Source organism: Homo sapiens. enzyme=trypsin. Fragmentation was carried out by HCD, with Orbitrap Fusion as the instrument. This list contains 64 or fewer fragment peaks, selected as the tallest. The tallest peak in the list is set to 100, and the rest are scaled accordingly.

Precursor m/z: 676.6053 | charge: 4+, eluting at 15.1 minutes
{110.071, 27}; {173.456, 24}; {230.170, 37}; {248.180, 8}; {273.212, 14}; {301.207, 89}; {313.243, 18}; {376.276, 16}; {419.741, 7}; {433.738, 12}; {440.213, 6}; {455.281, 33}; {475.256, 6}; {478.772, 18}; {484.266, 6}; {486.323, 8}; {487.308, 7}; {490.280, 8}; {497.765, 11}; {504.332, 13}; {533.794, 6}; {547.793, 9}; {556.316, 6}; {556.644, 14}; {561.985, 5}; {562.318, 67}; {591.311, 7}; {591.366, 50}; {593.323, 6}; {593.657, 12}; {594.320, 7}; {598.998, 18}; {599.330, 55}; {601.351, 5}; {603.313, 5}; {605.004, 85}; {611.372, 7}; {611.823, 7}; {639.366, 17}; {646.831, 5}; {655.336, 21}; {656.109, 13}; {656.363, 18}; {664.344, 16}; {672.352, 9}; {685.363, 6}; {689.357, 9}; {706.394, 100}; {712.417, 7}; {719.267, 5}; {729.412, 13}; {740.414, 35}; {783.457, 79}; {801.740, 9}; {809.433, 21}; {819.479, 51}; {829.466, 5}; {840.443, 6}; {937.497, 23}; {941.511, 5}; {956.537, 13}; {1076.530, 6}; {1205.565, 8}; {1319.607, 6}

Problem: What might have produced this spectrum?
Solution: [TMT6plex]-APGPSTC[Trioxidation]QK[TMT6plex]ENQHLDSQK[TMT6plex]
Certainty: 85%

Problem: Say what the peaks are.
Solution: 110.071 -> Imm-H, 230.170 -> tag ion, 273.212 -> a1, 301.207 -> b1, 376.276 -> y1, 440.213 -> PGPST internal, 455.281 -> b3, 478.772 -> y6++, 486.323 -> y2-H2O, 487.308 -> y2-NH3, 504.332 -> y2, 533.794 -> y7-H2O++, 562.318 -> y10+++, 591.311 -> y8-NH3++, 591.366 -> y3, 601.351 -> K[TMT6plex]EN internal, 605.004 -> y11+++, 611.372 -> a5, 639.366 -> b5, 655.336 -> y12+++, 664.344 -> y9++, 672.352 -> prec-NH3++++, 706.394 -> y4, 712.417 -> a6, 729.412 -> QK[TMT6plex]EN internal, 740.414 -> b6, 801.740 -> y17+++, 819.479 -> y5, 956.537 -> y6, 1076.530 -> y14++

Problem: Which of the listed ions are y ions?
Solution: y1, y2, y3, y4, y5, y6, y9, y10, y11, y12, y14 and y17.

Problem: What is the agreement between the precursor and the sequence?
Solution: Using the theoretical m/z of 676.6048, one obtains an error of +0.7 ppm.

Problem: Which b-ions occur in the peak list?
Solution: b1, b3, b5 and b6.